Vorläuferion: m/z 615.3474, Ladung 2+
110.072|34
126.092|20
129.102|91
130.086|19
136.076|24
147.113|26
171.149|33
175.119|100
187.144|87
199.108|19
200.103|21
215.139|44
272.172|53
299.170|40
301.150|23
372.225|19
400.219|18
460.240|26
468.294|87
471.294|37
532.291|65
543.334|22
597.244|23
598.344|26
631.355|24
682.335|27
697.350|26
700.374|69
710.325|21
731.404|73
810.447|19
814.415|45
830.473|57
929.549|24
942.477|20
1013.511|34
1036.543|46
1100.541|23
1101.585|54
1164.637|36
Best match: KGDVVSTPTGIR
Confidence: very strong
Next best: none in contention
Modifications: none | Molecular formula: C52H92N16O18 | Mass error: +2.2 ppm | Intensity explained: 25% | Bond coverage: 6 of 11 | Precursor neutral mass: 1228.680 Da | Residues whose order the peaks leave open: G2-D3, S6-G10
Peak annotations:
| m/z | ion |
|---|---|
| 175.12 | y1 |
| 731.40 | y7 |
| 830.47 | y8 |
| 929.55 | y9 |
| 1101.59 | y11 |
| 301.15 | b3 |
| 400.22 | b4 |
| 942.48 | b10 |
| 372.23 | a4 |

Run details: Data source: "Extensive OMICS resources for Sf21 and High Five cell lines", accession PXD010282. The study's record names Spodoptera frugiperda and Trichoplusia ni. The sample: strain: Sf21; material: cells; extract: tryptic peptides, high pH reversed-phase prefractionated; method: MaxQuant Andromeda peak list, HCD FTMS. Digestion protease: trypsin. Where isotope peaks gave a fragment's charge, it was converted to its singly charged m/z.